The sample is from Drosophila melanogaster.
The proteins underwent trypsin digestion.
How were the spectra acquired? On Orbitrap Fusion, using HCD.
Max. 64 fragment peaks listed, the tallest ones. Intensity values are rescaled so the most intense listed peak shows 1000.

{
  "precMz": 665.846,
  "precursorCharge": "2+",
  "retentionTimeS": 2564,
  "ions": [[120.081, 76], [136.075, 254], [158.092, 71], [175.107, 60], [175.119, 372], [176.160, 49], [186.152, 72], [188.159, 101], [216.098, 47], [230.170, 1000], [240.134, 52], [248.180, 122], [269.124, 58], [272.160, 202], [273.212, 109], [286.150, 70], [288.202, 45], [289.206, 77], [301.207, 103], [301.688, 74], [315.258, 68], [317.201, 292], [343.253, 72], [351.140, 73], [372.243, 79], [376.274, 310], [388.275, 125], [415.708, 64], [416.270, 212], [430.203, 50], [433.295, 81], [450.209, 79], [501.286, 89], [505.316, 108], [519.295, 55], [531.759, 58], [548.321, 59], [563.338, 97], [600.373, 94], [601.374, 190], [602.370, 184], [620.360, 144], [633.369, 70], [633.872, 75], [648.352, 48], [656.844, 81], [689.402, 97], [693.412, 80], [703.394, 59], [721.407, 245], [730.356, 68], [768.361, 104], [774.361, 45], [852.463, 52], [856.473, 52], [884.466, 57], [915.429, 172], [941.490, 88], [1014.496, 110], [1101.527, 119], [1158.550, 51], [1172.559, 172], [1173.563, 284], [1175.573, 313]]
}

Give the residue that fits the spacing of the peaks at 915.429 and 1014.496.
The interval measures 99.067 and matches valine (V), residue mass 99.068.

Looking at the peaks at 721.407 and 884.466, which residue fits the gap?
Peak-to-peak difference 163.059; matches tyrosine (Y), residue mass 163.063.

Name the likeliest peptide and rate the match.
[TMT6plex]-SVFGTYGSQR, probable, 90%

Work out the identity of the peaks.
175.12: y1
768.36: y7
915.43: y8
1014.50: y9
317.20: b1
416.27: b2
563.34: b3
620.36: b4
721.41: b5
884.47: b6
941.49: b7
158.09: y1-NH3
286.15: y2-NH3
430.20: y4-NH3
703.39: b5-H2O
289.21: a1
388.28: a2
693.41: a5
856.47: a6
656.84: p-H2O(2+)
120.08: imm. F
136.08: imm. Y
230.17: whole tag

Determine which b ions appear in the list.
b1, b2, b3, b4, b5, b6 and b7.

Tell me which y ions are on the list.
y1, y7, y8 and y9.

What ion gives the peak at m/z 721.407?
The ion at m/z 721.407 is b5, corresponding to the first 5 residues (SVFGT), charge 1+.

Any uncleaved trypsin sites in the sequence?
No missed cleavages.